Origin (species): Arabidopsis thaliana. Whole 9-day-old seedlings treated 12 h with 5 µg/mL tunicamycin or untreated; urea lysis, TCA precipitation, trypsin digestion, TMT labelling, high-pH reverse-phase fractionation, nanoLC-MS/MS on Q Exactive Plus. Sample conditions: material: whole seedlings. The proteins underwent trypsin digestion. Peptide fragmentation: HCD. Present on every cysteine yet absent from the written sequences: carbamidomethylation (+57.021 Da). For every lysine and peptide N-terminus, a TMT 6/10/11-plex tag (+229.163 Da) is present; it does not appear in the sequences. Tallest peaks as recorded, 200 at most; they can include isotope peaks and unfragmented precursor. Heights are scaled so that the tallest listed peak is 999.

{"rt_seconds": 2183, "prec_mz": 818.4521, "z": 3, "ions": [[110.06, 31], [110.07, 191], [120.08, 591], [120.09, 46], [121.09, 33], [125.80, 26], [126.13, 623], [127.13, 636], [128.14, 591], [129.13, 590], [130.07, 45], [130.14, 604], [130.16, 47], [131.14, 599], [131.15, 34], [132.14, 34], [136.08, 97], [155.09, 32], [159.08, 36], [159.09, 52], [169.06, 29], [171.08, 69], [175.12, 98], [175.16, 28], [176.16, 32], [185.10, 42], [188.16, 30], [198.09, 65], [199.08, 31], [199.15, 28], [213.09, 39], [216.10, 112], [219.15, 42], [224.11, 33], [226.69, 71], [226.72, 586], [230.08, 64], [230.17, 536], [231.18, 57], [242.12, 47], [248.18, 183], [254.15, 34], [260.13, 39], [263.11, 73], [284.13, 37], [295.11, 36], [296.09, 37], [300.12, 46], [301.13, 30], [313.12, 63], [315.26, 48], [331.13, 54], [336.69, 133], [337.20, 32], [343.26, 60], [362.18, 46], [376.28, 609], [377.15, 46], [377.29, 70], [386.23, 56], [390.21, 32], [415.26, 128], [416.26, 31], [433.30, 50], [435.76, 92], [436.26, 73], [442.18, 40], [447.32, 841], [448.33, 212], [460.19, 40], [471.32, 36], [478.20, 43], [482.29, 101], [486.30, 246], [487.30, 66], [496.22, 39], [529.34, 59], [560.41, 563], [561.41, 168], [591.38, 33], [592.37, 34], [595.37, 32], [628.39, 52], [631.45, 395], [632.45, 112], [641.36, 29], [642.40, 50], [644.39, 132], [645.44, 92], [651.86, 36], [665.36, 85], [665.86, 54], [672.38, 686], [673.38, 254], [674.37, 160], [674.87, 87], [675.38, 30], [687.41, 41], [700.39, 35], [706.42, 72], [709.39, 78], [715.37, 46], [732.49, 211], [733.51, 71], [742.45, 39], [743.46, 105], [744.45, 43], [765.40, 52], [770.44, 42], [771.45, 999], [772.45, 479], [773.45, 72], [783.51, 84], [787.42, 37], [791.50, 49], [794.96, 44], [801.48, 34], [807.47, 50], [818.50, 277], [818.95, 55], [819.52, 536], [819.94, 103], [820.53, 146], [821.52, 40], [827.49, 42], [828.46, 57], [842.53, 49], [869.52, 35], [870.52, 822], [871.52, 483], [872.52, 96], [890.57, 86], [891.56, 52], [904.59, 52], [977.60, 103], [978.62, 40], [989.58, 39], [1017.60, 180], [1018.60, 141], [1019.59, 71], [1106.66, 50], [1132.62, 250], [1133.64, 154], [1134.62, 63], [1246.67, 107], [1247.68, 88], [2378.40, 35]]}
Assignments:
376.28,y1 +K
447.32,y2 +A
560.41,y3 +I
631.45,y4 +A
732.49,y5 +T
890.57,y7 +AS
977.60,y8 +S
415.26,b2 +GQ
486.30,b3 +A
672.38,b4 +W
771.45,b5 +V
870.52,b6 +V
1017.60,b7 +F
1132.62,b8 +D
1246.67,b9 +N
644.39,a4
743.46,a5
842.53,a6
989.58,a7
159.08,int SA
198.09,int NT-H2O
199.15,int VV
216.10,int NT
230.08,int DN
242.12,int AST-H2O
260.13,int AST
263.11,int FD
313.12,int DNT-H2O
331.13,int DNT
362.18,int VFD
377.15,int FDN
478.20,int FDNT
120.08,imm(F)
159.09,imm(W)
230.17,intact tag
126.13,reporter
127.13,reporter
128.14,reporter
129.13,reporter
130.14,reporter
131.14,reporter
131.15,reporter
121.09,imm(F) M+1
132.14,reporter M+1
231.18,intact tag M+1
377.29,y1 M+1
416.26,b2 M+1
448.33,y2 M+1
487.30,b3 M+1
561.41,y3 M+1
632.45,y4 M+1
673.38,b4 M+1
733.51,y5 M+1
772.45,b5 M+1
773.45,b5 M+2
871.52,b6 M+1
872.52,b6 M+2
891.56,y7 M+1
978.62,y8 M+1
1018.60,b7 M+1
1019.59,b7 M+2
1133.64,b8 M+1
1247.68,b9 M+1
Rank 1: GQAWVVFDNTESASTAIAK
P(correct): 0.99
Mods: only the fixed ones
Monoisotopic mass: 2452.3004 Da
Bond coverage: 15 of 18
Protein: U1 small nuclear ribonucleoprotein A (U1A, Q39244)
Position in protein: 61-79
Protein's organism: Arabidopsis thaliana
Observed mass: 2452.334 Da
Residues whose order the peaks leave open: G1-Q2, T10-E11, A13-S14